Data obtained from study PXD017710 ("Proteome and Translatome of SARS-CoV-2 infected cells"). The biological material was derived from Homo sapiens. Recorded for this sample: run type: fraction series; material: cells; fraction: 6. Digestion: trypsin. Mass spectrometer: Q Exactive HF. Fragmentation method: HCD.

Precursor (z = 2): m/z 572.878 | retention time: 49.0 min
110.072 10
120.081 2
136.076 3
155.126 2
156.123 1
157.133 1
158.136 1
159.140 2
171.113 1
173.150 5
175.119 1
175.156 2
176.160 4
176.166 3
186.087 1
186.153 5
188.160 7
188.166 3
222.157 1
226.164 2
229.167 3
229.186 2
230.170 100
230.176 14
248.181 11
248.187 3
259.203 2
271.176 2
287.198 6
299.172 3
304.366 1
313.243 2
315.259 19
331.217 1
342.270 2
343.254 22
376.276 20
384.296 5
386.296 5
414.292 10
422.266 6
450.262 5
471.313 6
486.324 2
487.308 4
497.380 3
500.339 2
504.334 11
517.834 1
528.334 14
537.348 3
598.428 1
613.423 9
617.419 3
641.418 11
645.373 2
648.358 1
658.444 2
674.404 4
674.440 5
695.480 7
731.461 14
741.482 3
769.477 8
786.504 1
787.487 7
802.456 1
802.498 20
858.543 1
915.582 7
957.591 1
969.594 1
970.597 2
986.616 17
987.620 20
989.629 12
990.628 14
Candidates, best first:
#1 [TMT6plex]-LAGGLQK[TMT6plex], near certain
Modifications: a TMT 6/10/11-plex tag on the N-terminus and a TMT 6/10/11-plex tag on K7; Molecular formula: C46[13C]8H95N11[15N]2O13; Theoretical neutral mass: 1143.7381 Da; Explained intensity: 56%; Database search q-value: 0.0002
Fragment annotation: int AGG (186.087); whole tag (230.170); int GLQ (299.172); a1+ (315.259); b1+ (343.254); y1+ (376.276); a2+ (386.296); b2+ (414.292); b3+ (471.313); y2-H2O+ (486.324); y2-NH3+ (487.308); a4+ (500.339); y2+ (504.334); b4+ (528.334); a5+ (613.423); y3+ (617.419); b5+ (641.418); y4+ (674.440); y5+ (731.461); a6+ (741.482); b6+ (769.477); y6+ (802.498)